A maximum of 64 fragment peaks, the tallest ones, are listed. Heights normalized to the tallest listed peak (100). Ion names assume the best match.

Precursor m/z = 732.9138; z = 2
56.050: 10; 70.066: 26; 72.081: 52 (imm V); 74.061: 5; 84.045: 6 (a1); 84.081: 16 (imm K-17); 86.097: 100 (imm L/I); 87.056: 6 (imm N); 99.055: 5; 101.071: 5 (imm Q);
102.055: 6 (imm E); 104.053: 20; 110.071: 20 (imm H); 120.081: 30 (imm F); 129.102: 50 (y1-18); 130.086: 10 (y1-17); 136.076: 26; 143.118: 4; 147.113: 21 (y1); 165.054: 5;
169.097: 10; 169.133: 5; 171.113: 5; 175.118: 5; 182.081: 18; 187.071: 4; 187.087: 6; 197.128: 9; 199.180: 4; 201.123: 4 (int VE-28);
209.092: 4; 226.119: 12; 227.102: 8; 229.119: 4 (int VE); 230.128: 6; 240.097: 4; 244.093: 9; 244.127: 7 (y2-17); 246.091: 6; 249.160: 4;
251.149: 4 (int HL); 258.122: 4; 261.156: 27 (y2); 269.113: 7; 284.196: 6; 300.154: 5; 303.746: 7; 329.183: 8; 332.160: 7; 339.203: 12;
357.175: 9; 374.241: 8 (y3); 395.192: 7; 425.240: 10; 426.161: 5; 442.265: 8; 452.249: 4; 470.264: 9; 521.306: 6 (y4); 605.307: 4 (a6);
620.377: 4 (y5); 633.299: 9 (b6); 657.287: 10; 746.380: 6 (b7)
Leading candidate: (-17.03)-QVGVEHLVVFLNK (very high)
Theoretical neutral mass: 1463.8136 Da
Mass error: -0.4 ppm
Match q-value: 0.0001
From protein: Elongation factor Tu (tuf, A0A3F3H228)
Protein positions: 125-137
Species: Fructobacillus tropaeoli
Neutral mass: 1463.813 Da
Residues whose order the peaks leave open: Q1-H6

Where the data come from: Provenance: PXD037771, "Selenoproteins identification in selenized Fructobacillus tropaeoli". Species of origin: Fructobacillus tropaeoli. The sample: strain: CRL 2034; material: cell-free extract; medium: MRSf; time: 24 h growth; extract: size-exclusion chromatography selenium peak fraction, trypsin digest. The proteins underwent trypsin digestion. Setup: Q Exactive HF, HCD.